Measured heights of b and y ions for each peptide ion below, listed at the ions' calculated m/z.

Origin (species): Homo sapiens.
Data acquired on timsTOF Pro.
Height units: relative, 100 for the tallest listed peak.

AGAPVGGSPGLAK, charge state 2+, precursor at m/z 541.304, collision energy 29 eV
[
388.2554	51.5 "y4"
396.2242	21.0 "b5"
485.3082	53.7 "y5"
510.2671	40.8 "b7"
572.3402	74.7 "y6"
597.2991	39.9 "b8"
629.3617	37.8 "y7"
686.3832	100.0 "y8"
751.3734	24.9 "b10"
785.4516	54.1 "y9"
882.5043	39.1 "y10"
]

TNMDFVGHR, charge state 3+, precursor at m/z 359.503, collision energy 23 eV
[
216.0979	97.7 "b2"
312.1779	63.2 "y2"
369.1993	93.1 "y3"
468.2677	100.0 "y4"
615.3362	80.5 "y5"
730.3631	59.8 "y6"
861.4036	43.7 "y7"
]

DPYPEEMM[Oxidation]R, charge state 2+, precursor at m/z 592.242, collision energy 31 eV
[
322.1544	22.3 "y2"
376.1503	19.4 "b3"
453.1948	24.8 "y3"
582.2374	23.4 "y4"
602.2457	28.4 "b5"
711.2800	25.9 "y5"
731.2883	18.3 "b6"
808.3328	100.0 "y6"
971.3961	40.6 "y7"
]

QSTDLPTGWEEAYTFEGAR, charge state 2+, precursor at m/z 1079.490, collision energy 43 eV
[
303.1775	84.8 "y3"
432.1725	89.3 "b4"
432.2201	65.2 "y4"
545.2566	80.4 "b5"
579.2885	51.8 "y5"
642.3093	50.9 "b6"
680.3362	100.0 "y6"
800.3785	35.7 "b8"
843.3995	33.9 "y7"
914.4366	57.1 "y8"
986.4578	47.3 "b9"
1043.4792	16.1 "y9"
1115.5004	43.8 "b10"
1172.5219	55.4 "y10"
1358.6012	53.6 "y11"
1478.6434	42.0 "b13"
1516.6703	9.8 "y13"
1613.7230	36.6 "y14"
]

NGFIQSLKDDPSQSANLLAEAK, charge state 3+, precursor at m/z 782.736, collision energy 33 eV
[
218.1499	43.3 "y2"
319.1401	100.0 "b3"
347.1925	71.9 "y3"
418.2296	26.3 "y4"
432.2242	33.2 "b4"
444.7505	52.1 "b8++"
458.7585	53.5 "y9++"
531.3137	61.3 "y5"
559.7775	45.2 "b10++"
560.2827	18.4 "b5"
614.8303	33.6 "y12++"
644.3978	42.4 "y6"
647.3148	30.9 "b6"
651.8199	32.3 "b12++"
758.4407	53.5 "y7"
759.3652	40.6 "b14++"
793.9047	36.4 "y15++"
794.8837	80.2 "b15++"
829.4778	33.6 "y8"
850.4467	35.5 "y16++"
851.9052	35.0 "b16++"
893.9627	36.4 "y17++"
908.4472	56.2 "b17++"
916.5098	29.5 "y9"
957.9920	62.7 "y18++"
1003.5208	23.5 "b9"
1014.5340	56.2 "y19++"
1044.5684	42.8 "y10"
1088.0682	30.0 "y20++"
1116.5790	41.5 "y21++"
1118.5476	38.7 "b10"
1228.6532	4.1 "y12"
1302.6324	37.3 "b12"
]

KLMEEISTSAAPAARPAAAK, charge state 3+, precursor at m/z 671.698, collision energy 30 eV
[
373.2268	30.5 "b3"
426.7561	100.0 "y9++"
457.2769	20.8 "y5"
497.7933	62.4 "y11++"
541.3093	61.0 "y12++"
581.2946	68.2 "b11++"
631.3120	37.0 "b5"
635.3491	46.8 "y14++"
684.4152	26.0 "y7"
744.3961	50.6 "b6"
831.4280	39.6 "b7"
852.5050	61.0 "y9"
923.5421	66.9 "y10"
942.9960	68.8 "y19++"
1019.5078	33.1 "b9"
1081.6113	32.5 "y12"
1161.5820	48.0 "b11"
]

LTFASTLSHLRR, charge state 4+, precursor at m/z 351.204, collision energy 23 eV
[
334.7012	54.4 "y5++"
391.2432	100.0 "y6++"
444.3041	41.5 "y3"
485.2831	29.0 "y8++"
520.8016	29.0 "y9++"
581.3630	45.6 "y4"
781.4791	17.1 "y6"
]

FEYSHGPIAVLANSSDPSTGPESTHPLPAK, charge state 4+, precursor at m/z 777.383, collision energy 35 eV
[
315.2027	67.9 "y3"
361.1506	81.5 "b6++"
428.2867	44.7 "y4"
440.1816	32.7 "b3"
501.7376	54.8 "b9++"
525.3395	98.8 "y5"
527.2136	28.6 "b4"
538.7904	60.7 "y10++"
551.2719	28.6 "b10++"
567.3011	57.7 "y11++"
607.8138	39.9 "b11++"
617.8250	61.3 "y12++"
643.3324	100.0 "b12++"
662.3984	66.1 "y6"
664.2725	63.1 "b5"
700.3539	50.6 "b13++"
709.8674	63.1 "y14++"
721.2940	45.2 "b6"
743.8699	40.5 "b14++"
767.3808	63.1 "y15++"
810.8969	50.0 "y16++"
818.3468	38.1 "b7"
850.4781	31.5 "y8"
854.4128	75.6 "y17++"
911.4343	92.3 "y18++"
931.4308	32.2 "b8"
946.9529	41.7 "y19++"
1002.4680	25.6 "b9"
1003.4949	29.8 "y20++"
1076.5735	38.7 "y10"
1101.5364	32.2 "b10"
1133.5950	21.4 "y11"
1214.6205	52.4 "b11"
1285.6576	27.4 "b12"
1321.6747	6.5 "y13"
1418.7274	5.4 "y14"
]

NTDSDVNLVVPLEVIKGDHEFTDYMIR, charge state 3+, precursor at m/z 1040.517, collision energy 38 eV
[
331.1248	83.2 "b3"
533.1838	41.2 "b5"
632.2522	64.9 "b6"
746.2952	28.2 "b7"
812.8931	100.0 "y13++"
859.3792	32.8 "b8"
862.4272	43.5 "y14++"
945.4499	16.0 "y7"
958.4476	55.7 "b9"
1032.0170	39.7 "y17++"
1057.5160	49.6 "b10"
1081.5511	54.2 "y18++"
1131.0853	35.1 "y19++"
1154.5688	41.2 "b11"
1211.5514	48.1 "y9"
1244.6489	16.8 "y21++"
]

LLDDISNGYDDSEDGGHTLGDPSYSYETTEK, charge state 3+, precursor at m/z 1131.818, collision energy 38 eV
[
342.2024	62.8 "b3"
457.2293	52.1 "b4"
478.2508	48.6 "y4"
570.3134	68.6 "b5"
607.2933	40.0 "y5"
657.3454	40.0 "b6"
770.3567	45.7 "y6"
771.3883	100.0 "b7"
828.4098	35.0 "b8"
857.3887	59.3 "y7"
921.4130	89.3 "y17++"
1020.4520	7.9 "y8"
1037.9454	65.7 "b20++"
1107.4840	43.6 "y9"
1201.9907	50.7 "y22++"
1204.5369	27.1 "y10"
1283.5225	42.1 "y23++"
1312.5490	22.9 "b25++"
1369.0547	28.6 "y25++"
1376.5852	46.4 "y12"
1412.5707	45.0 "y26++"
1552.6285	32.9 "b14"
]

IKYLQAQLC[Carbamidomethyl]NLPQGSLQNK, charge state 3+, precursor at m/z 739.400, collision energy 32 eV
[
261.1557	41.8 "y2"
389.2143	35.2 "y3"
436.2352	27.0 "y8++"
479.7896	25.2 "b8++"
492.7773	7.4 "y9++"
502.2984	34.8 "y4"
518.3337	58.5 "b4"
589.3304	34.8 "y5"
616.8264	64.1 "b10++"
629.8141	37.0 "y11++"
646.3519	49.3 "y6"
646.3923	32.6 "b5"
673.3685	30.0 "b11++"
686.3561	28.5 "y12++"
717.4294	25.6 "b6"
750.3854	31.9 "y13++"
774.4105	95.6 "y7"
845.4880	30.0 "b7"
849.9332	28.1 "y15++"
857.9509	27.8 "b15++"
871.4632	100.0 "y8"
958.5720	8.9 "b8"
984.5472	20.7 "y9"
1098.5902	26.3 "y10"
1118.6027	9.6 "b9"
1232.6456	20.0 "b10"
1345.7296	15.9 "b11"
]

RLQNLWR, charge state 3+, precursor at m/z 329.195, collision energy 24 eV
[
270.1924	29.7 "b2"
361.1983	100.0 "y2"
398.2510	55.2 "b3"
474.2823	42.8 "y3"
512.2939	65.5 "b4"
588.3253	42.6 "y4"
625.3780	34.4 "b5"
]

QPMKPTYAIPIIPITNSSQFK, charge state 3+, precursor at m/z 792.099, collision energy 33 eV
[
294.1812	11.9 "y2"
357.1591	25.2 "b3"
459.2311	22.4 "b8++"
462.7429	30.3 "y8++"
485.2541	19.5 "b4"
509.2718	18.1 "y4"
511.2693	74.5 "y9++"
515.7731	20.4 "b9++"
564.2995	29.7 "b10++"
567.8113	58.1 "y10++"
596.3038	19.3 "y5"
620.8416	54.1 "b11++"
672.8797	32.0 "y12++"
677.3836	26.9 "b12++"
710.3468	8.8 "y6"
729.4218	23.8 "y13++"
782.4520	21.5 "b14++"
811.3945	32.0 "y7"
917.4550	39.1 "b8"
924.4785	40.2 "y8"
1021.5313	100.0 "y9"
1030.5391	22.9 "b9"
1075.0900	14.7 "y19++"
1134.6154	36.8 "y10"
1240.6759	20.4 "b11"
1344.7522	21.3 "y12"
1353.7599	13.0 "b12"
]